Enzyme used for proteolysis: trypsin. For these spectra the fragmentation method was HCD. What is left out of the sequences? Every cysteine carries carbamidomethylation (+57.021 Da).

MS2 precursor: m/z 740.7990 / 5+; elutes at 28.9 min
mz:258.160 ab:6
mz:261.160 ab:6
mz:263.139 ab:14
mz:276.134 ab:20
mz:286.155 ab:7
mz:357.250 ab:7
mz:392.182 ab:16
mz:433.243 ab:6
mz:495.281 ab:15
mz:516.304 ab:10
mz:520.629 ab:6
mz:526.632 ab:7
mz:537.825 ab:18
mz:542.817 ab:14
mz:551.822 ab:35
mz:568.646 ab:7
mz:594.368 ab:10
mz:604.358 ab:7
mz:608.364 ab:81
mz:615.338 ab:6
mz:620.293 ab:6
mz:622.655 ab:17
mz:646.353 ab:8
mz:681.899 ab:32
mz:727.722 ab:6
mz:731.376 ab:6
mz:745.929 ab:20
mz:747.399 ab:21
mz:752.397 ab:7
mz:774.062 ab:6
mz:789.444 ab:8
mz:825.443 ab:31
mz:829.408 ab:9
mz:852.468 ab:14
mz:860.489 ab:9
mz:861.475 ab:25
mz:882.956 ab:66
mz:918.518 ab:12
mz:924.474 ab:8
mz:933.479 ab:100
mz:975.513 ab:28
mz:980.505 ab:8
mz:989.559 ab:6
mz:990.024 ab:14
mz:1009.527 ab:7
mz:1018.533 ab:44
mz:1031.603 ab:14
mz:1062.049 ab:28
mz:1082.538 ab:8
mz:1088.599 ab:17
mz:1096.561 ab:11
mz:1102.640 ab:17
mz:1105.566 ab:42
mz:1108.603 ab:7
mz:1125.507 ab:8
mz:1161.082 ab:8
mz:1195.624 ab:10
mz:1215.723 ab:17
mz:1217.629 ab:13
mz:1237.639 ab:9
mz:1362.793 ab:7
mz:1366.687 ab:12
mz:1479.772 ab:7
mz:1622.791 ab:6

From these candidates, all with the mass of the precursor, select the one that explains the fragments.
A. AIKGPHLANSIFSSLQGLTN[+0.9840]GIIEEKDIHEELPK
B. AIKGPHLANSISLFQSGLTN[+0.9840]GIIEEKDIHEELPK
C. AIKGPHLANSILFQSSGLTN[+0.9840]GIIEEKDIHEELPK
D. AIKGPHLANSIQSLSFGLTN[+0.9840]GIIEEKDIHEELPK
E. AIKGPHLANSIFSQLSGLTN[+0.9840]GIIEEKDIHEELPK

C = AIKGPHLANSILFQSSGLTN[+0.9840]GIIEEKDIHEELPK. b and y ions matched in the spectrum: 21 for A, 24 for B, 30 for C, 21 for D and 24 for E.

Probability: 0.99
Fragment annotation: internal LF 261.16, internal FQ 276.13, y3 357.25, y7 2+ 433.24, b10 2+ 495.28, b15 3+ 526.63, b11-H2O 2+ 542.82, b11 2+ 551.82, b6 604.36, b12 2+ 608.36, y5 615.34, y16 3+ 622.66, b13 2+ 681.90, b14 2+ 745.93, y6 752.40, b15 2+ 789.44, y14 2+ 825.44, b17-H2O 2+ 852.47, b17 2+ 861.48, y15 2+ 882.96, y16-H2O 2+ 924.47, y16 2+ 933.48, y8 980.51, b10 989.56, y17 2+ 990.02, y18-H2O 2+ 1009.53, y18 2+ 1018.53, y19 2+ 1062.05, y20-H2O 2+ 1096.56, b11 1102.64, y20 2+ 1105.57, y9 1108.60, y21-NH3 2+ 1161.08, b12 1215.72, y10 1237.64, b13 1362.79, y11 1366.69, y12 1479.77